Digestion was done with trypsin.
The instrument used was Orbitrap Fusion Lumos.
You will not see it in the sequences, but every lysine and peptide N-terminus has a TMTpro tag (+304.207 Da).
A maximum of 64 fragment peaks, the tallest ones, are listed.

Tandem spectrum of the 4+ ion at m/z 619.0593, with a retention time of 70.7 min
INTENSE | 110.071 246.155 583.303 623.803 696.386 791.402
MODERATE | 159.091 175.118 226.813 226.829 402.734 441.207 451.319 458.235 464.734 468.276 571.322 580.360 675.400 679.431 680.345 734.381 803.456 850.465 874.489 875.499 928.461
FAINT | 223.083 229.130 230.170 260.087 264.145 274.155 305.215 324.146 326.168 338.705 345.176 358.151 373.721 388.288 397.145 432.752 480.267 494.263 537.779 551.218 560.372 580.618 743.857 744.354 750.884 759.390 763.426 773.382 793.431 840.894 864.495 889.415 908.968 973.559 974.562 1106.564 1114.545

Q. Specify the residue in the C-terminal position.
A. Arginine (R).

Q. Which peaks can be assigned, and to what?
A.
175.118 → y1
246.155 → y2
458.235 → y4
571.322 → y5
734.381 → y6
791.402 → y7
928.461 → y8
464.734 → y8^2
1114.545 → y9
743.857 → y13^2
840.894 → y15^2
889.415 → y16^2
468.276 → b1
583.303 → b2
696.386 → b3
850.465 → b5
494.263 → b6^2
537.779 → b7^2
623.803 → b9^2
680.345 → b10^2
773.382 → b11^2
580.618 → b13^3
229.130 → y2-17
441.207 → y4-17
260.087 → SGD internal
324.146 → WH internal
326.168 → DLP internal
358.151 → HGY internal
397.145 → HSGD internal
551.218 → PGHSGD internal
110.071 → Imm-H
159.091 → Imm-W
305.215 → intact tag
744.354 → y13^2 iso1

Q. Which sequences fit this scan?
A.
1. YDLPGHSGDIWHGYLPDAR: 0.99

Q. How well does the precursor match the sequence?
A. -2.7 ppm, based on a calculated m/z of 619.0610.

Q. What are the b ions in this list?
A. b1, b2, b3, b5, b6, b7, b9, b10, b11 and b13.

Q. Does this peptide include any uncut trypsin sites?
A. Count: 0.

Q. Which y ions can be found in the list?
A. y1, y2, y4, y5, y6, y7, y8, y9, y13, y15 and y16.